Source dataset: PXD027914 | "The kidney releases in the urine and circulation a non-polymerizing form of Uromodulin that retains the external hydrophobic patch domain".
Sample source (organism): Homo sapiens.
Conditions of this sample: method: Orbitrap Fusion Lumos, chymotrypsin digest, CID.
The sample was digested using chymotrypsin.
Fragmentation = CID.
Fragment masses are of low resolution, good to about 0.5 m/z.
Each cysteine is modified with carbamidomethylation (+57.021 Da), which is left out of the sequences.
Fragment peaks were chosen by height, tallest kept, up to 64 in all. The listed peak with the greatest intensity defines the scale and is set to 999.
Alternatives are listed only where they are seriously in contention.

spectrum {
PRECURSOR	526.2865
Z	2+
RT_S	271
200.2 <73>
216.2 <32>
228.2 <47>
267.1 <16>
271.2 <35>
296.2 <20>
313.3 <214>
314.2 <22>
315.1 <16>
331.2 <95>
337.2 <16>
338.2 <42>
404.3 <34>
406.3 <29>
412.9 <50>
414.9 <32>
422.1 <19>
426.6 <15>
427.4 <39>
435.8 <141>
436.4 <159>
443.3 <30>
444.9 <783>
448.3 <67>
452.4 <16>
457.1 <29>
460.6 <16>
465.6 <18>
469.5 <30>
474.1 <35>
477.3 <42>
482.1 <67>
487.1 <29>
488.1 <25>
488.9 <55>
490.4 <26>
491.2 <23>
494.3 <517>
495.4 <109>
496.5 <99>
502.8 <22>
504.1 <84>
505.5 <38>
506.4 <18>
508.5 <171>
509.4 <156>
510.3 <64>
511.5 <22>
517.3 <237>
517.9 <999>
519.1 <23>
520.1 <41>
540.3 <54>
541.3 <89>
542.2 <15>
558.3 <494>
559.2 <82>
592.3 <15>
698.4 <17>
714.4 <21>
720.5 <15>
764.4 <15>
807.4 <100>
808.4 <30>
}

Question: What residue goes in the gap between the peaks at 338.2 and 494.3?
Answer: Subtraction gives 156.1, which matches the residue mass of arginine (R) (156.1).

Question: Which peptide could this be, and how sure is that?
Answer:
* NISKDRRY - 0.99

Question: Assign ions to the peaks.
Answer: 338.2 is y2, 494.3 is y3, 228.2 is b2, 443.3 is b4, 558.3 is b5, 714.4 is b6, 435.8 is b7^2+, 477.3 is y3-NH3, 807.4 is y6-NH3, 540.3 is b5-H2O, 541.3 is b5-NH3, 200.2 is a2, 517.3 is precursor-H2O^2+, 495.4 is y3 iso1, 542.2 is b5-NH3 iso1, 559.2 is b5 iso1, 808.4 is y6-NH3 iso1

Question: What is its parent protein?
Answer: Probable phosphoglycerate mutase 4 (PGAM4, Q8N0Y7), residues 135 to 142 (shared; other genes: 1).